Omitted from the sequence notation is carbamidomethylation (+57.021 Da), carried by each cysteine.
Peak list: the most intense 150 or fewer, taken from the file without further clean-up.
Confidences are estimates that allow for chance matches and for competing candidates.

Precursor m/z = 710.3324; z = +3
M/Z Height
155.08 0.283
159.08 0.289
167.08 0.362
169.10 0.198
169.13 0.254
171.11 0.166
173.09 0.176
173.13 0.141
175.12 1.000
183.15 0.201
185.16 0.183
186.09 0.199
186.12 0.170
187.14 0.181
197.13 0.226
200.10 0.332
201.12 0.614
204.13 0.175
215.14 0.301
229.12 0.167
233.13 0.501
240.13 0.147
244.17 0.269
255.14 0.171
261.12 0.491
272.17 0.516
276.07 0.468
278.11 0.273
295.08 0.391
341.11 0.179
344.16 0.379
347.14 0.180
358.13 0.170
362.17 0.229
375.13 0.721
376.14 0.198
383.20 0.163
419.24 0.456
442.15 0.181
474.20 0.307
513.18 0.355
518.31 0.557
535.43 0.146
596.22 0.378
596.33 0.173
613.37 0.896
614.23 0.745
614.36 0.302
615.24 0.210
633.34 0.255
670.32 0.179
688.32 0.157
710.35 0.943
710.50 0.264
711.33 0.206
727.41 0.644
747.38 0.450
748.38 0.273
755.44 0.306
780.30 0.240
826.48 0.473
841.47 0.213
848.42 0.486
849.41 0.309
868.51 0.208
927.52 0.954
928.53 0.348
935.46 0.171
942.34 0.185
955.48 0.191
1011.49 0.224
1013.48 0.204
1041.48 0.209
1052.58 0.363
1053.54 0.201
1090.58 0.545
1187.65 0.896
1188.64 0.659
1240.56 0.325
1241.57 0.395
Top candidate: M[+15.9949]M[+15.9949]FATPCAPYTVNPVLER
Probability correct: 0.99
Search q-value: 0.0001; Source protein: Citrate synthase (gltA, Q1LKG8); Organism: Cupriavidus metallidurans
Annotation: y1 = 175.12; b2 = 295.08; internal PYT-H2O = 344.16; internal PYT = 362.17; b3 = 442.15; b4 = 513.18; b5-H2O = 596.22; y5 = 613.37; b5 = 614.23; b5 13C = 615.24; y6 = 727.41; y7 = 826.48; y8 = 927.52; y8 13C = 928.53; b8 = 942.34; y9 = 1090.58; y10 = 1187.65

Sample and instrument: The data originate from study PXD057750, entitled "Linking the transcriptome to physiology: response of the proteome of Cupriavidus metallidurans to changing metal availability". Organism of origin: Cupriavidus metallidurans CH34. Sample details: medium: Tris-buffered mineral salt medium with sodium gluconate. Proteolysis was carried out with trypsin. Data were collected with HCD fragmentation on Orbitrap Exploris 480.